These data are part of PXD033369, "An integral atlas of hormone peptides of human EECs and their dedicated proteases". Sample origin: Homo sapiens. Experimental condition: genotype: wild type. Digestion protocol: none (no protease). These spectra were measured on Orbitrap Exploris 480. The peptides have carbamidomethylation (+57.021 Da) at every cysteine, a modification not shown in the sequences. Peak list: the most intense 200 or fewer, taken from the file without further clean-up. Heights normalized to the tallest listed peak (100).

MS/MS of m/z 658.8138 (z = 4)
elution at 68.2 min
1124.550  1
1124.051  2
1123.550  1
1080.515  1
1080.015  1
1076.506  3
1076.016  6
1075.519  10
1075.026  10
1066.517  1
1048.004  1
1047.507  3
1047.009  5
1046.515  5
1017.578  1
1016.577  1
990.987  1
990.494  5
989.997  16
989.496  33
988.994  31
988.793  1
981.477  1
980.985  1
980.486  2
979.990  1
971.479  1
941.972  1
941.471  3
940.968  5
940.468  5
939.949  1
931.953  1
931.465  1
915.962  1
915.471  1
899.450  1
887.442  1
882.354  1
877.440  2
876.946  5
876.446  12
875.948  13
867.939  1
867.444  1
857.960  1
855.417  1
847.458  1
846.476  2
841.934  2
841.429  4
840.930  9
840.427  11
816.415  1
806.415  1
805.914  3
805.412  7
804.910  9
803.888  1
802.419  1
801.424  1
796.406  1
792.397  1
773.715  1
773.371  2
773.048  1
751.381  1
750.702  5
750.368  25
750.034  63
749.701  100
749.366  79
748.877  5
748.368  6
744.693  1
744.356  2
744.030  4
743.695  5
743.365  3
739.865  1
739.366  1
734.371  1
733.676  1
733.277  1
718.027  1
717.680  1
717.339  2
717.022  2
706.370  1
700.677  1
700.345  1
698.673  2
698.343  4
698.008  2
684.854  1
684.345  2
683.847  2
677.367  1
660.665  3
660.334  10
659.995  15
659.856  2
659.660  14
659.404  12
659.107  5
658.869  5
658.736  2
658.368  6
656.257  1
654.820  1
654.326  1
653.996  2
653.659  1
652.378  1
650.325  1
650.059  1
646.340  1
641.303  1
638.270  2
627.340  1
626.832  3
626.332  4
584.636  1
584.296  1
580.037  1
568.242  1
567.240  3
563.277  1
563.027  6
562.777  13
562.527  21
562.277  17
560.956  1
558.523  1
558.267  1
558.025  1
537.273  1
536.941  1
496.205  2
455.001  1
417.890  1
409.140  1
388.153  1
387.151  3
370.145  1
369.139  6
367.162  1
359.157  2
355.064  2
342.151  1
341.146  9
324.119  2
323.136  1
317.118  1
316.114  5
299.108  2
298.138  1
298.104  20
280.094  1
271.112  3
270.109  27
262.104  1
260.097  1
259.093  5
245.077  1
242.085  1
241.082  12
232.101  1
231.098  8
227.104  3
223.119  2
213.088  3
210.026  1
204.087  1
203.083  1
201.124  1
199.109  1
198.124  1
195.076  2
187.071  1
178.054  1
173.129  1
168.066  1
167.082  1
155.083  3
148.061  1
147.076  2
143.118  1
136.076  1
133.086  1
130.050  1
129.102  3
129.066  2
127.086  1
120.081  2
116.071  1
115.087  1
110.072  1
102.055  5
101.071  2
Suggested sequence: EEGAPGDPEAALEDNLARIRENHE (0.99)
Monoisotopic mass: 2631.2161 Da | Precursor error: +3.8 ppm | Matched intensity: 74% | Backbone bonds with an ion: 14 of 23 | Organism: Homo sapiens | Precursor neutral mass: 2631.226 Da
Annotated peaks: y1 148.061 | y10²⁺ 626.332 | y10³⁺ 417.890 | y11²⁺ 683.847 | y12²⁺ 748.368 | y13²⁺ 804.910 | y13³⁺ 536.941 | y14²⁺ 840.427 | y15²⁺ 875.948 | y15³⁺ 584.296 | y16²⁺ 940.468 | y17²⁺ 988.994 | y18²⁺ 1046.515 | y18³⁺ 698.008 | y19²⁺ 1075.026 | y19³⁺ 717.022 | y20²⁺ 1123.550 | y20³⁺ 749.366 | y21³⁺ 773.048 | y21⁴⁺ 580.037 | b2 259.093 | b3 316.114 | b4 387.151 | b7 656.257 | b9 882.354 | y1-H2O 130.050 | y12-H2O²⁺ 739.366 | y13-NH3²⁺ 796.406 | y15-NH3²⁺ 867.444 | y16-H2O²⁺ 931.465 | y16-NH3²⁺ 931.953 | y17-H2O²⁺ 979.990 | y17-NH3²⁺ 980.486 | y19-NH3²⁺ 1066.517 | b2-H2O 241.082 | b3-H2O 298.104 | b4-H2O 369.139 | a1 102.055 | a2 231.098 | a4 359.157 | GA-CO internal 101.071 | PG-CO internal 127.086 | GA internal 129.066 | PG internal 155.083 | EG internal 187.071 | PE-CO internal 199.109 | DP internal 213.088 | PE internal 227.104 | ED internal 245.077 | PGD internal 270.109 | PEA internal 298.138 | APGD internal 341.146 | PGDP internal 367.162 | PGDPE internal 496.205 | PGDPEA internal 567.240 | immonium H 110.072 | a2 13C 232.101 | b2-H2O 13C 242.085 | b2 13C 260.097 | PGD internal 13C 271.112 | b3-H2O 13C 299.108 | b3 13C 317.118 | APGD internal 13C 342.151 | b4-H2O 13C 370.145 | b4 13C 388.153 | y13³⁺ 13C 537.273 | PGDPEA internal 13C 568.242 | y15³⁺ 13C 584.636 | y10²⁺ 13C 626.832 | y11²⁺ 13C 684.345 | y18³⁺ 13C 698.343 | y18³⁺ 13C2 698.673 | y12-H2O²⁺ 13C 739.865 | y20³⁺ 13C 749.701 | y20³⁺ 13C2 750.034 | y20³⁺ 13C3 750.368 | y13²⁺ 13C 805.412 | y13²⁺ 13C2 805.914 | y13²⁺ 13C3 806.415 | y14²⁺ 13C 840.930 | y14²⁺ 13C2 841.429 | y14²⁺ 13C3 841.934 | y15-NH3²⁺ 13C 867.939 | y15²⁺ 13C 876.446 | y15²⁺ 13C2 876.946 | y15²⁺ 13C3 877.440 | y16²⁺ 13C 940.968 | y16²⁺ 13C2 941.471 | y16²⁺ 13C3 941.972 | y17-NH3²⁺ 13C 980.985 | y17²⁺ 13C 989.496 | y17²⁺ 13C2 989.997 | y17²⁺ 13C3 990.494 | y18²⁺ 13C 1047.009 | y18²⁺ 13C2 1047.507 | y18²⁺ 13C3 1048.004 | y19²⁺ 13C 1075.519 | y19²⁺ 13C2 1076.016 | y20²⁺ 13C 1124.051 | y20²⁺ 13C2 1124.550